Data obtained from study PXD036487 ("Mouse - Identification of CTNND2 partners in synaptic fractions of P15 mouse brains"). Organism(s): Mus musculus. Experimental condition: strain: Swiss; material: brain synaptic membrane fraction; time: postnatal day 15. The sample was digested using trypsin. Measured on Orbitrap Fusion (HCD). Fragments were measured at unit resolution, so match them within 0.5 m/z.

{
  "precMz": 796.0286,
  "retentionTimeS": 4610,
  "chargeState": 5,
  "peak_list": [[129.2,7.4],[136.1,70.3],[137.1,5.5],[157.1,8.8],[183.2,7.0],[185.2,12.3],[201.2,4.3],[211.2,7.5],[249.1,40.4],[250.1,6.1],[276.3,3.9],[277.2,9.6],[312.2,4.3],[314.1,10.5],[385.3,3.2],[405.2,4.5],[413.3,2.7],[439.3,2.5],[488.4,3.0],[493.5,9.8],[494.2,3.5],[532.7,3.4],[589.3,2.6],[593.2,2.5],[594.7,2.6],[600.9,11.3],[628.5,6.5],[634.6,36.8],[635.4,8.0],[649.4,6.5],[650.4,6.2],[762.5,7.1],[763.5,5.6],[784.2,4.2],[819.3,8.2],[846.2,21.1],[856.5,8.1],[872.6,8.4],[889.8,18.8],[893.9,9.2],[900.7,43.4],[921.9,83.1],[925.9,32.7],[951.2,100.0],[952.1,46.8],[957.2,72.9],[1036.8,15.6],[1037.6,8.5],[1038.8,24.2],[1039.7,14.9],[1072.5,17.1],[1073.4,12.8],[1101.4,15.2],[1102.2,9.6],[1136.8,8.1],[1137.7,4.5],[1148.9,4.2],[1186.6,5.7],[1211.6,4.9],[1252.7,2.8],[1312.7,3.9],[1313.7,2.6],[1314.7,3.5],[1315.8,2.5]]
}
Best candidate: YIQQTKPLTLERTINLYPLTNYTFGTKEPLYEK
Reliability: confident, 99%
PTMs: none
Molecular formula: C185H287N43O54
Error: +0.8 ppm
Intensity explained: 52%
Source protein: Cleavage and polyadenylation specificity factor subunit 5 (Nudt21, Q9CQF3)
Position in protein: 24-56
Organism: Mus musculus
Precursor neutral mass: 3975.107 Da
Residues whose order the peaks leave open: Y1-I2, T5-K6, P7-L10, E11-N15, P18-L19, T20-Y22, F24-E28, P29-L30, E32-K33
Ion assignments:
  129.2 y1-H2O+
  136.1 imm(Y)
  249.1 a2+
  276.3 y2+
  277.2 b2+
  405.2 b3+
  439.3 y3+
  634.6 y16+++ or b5+
  649.4 y5+
  762.5 b6+
  846.2 y14++
  900.7 b15++
  951.2 y16++
  957.2 b16++
  1038.8 b17++
  1072.5 y27+++
  1148.9 y29+++
  1186.6 b10+
  1211.6 y10+
  1312.7 y11+
  1313.7 y11+ 13C